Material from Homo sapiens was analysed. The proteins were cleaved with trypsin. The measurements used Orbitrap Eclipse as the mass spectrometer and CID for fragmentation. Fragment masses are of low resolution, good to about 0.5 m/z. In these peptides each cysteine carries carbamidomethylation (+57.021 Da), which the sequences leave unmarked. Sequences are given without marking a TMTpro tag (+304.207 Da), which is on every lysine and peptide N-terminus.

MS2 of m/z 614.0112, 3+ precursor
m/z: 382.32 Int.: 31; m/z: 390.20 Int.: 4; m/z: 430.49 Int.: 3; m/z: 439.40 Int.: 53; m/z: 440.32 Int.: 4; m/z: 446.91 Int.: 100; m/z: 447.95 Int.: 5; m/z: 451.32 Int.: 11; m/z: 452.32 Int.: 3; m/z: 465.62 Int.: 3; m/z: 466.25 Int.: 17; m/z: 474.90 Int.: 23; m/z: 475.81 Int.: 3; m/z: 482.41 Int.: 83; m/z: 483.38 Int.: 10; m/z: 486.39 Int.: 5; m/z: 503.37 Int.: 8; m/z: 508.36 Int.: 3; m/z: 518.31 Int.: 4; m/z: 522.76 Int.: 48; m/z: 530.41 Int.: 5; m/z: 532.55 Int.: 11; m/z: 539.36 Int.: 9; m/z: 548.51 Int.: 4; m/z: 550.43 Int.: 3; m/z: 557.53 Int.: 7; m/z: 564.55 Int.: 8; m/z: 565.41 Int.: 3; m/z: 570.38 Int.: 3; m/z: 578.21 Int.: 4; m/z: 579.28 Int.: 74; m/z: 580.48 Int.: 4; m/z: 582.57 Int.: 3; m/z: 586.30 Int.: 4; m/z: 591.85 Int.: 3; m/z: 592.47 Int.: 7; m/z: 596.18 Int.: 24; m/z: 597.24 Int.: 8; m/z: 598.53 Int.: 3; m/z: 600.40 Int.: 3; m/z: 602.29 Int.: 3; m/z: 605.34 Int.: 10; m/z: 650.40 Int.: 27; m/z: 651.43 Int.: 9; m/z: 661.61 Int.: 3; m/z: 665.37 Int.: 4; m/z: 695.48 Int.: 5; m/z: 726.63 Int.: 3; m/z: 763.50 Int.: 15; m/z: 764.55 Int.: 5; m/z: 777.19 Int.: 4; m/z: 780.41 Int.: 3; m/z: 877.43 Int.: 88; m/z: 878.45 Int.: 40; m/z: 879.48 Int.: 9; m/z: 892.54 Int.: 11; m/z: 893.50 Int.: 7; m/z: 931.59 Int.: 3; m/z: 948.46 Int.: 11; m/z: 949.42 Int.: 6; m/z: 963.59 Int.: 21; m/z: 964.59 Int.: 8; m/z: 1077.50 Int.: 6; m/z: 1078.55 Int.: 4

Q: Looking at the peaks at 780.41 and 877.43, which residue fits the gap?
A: A gap of 97.02 fits proline (P), residue mass 97.05.

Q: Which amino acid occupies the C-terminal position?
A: R, arginine.

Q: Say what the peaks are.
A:
y(4) 518.31
y(5) +F 665.37
y(6) +D 780.41
y(7) +P 877.43
y(7)(2+) 439.40
y(8) +A 948.46
y(8)(2+) 474.90
y(9) +E 1077.50
y(9)(2+) 539.36
y(10)(2+) +I 596.18
b(2) +VV 503.37
b(3) +F 650.40
b(4) +I 763.50
b(5) +E 892.54
b(5)(2+) 446.91
b(6) +A 963.59
b(6)(2+) 482.41
b(8)-H2O(2+) 579.28
b(3) isotope 651.43
b(4) isotope 764.55
y(7) isotope 878.45
b(5) isotope 893.50
y(8) isotope 949.42
b(6) isotope 964.59
y(9) isotope 1078.55

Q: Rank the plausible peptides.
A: VVFIEAPDFETLR - 99%

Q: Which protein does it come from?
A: MAGUK p55 subfamily member 2 (MPP2, Q14168), residues 489 to 501.

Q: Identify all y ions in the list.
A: y4, y5, y6, y7, y8, y9 and y10.

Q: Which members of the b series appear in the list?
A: b2, b3, b4, b5 and b6.